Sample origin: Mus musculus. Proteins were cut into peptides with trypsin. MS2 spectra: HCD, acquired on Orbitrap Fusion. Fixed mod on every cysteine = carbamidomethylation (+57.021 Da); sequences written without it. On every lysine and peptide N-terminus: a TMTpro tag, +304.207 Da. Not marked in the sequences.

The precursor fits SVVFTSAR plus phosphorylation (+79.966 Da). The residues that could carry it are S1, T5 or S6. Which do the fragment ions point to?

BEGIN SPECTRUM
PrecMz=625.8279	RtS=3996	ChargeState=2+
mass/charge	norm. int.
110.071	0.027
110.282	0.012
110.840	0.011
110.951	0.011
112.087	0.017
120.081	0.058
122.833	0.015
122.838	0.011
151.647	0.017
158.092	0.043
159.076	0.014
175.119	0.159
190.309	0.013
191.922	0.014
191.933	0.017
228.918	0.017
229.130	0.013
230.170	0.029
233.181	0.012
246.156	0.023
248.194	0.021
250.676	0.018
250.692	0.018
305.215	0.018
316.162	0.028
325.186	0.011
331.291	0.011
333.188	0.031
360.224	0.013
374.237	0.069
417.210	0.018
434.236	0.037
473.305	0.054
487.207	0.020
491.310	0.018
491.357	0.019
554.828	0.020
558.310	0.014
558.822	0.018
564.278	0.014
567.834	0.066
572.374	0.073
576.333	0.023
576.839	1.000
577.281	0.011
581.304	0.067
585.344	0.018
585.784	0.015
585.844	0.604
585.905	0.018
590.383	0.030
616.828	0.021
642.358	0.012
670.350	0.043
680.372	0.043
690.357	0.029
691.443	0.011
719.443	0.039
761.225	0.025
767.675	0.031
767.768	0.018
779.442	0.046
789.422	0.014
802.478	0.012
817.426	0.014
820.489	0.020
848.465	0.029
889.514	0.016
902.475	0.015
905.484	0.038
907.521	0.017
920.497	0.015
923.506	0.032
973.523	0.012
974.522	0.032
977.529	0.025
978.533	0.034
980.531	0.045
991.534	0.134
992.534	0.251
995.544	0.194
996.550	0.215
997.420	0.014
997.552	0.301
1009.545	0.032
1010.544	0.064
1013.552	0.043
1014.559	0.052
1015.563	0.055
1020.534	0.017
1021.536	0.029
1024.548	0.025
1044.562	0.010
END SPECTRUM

S(+79.97)VVFTSAR, with S1 as the site. A fit to y5 at 581.304, y6 at 680.372 and y7 at 779.442 is obtained with S1 and not with T5. S1 fits y5 at 581.304, y6 at 680.372 and y7 at 779.442; the alternative, S6, fails to.

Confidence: 99%
Fragment assignments: 175.119: y1; 246.156: y2; 333.188: y3; 434.236: y4; 581.304: y5; 680.372: y6; 779.442: y7; 670.350: b3; 817.426: b4; 158.092: y1-NH3; 229.130: y2-NH3; 316.162: y3-NH3; 417.210: y4-NH3; 564.278: y5-NH3; 473.305: b2-H3PO4; 572.374: b3-H3PO4; 719.443: b4-H3PO4; 820.489: b5-H3PO4; 907.521: b6-H3PO4; 642.358: a3; 789.422: a4; 576.839: prec-H3PO4++; 616.828: prec-H2O++; 112.087: immonium R-NH3; 120.081: immonium F; 305.215: tag ion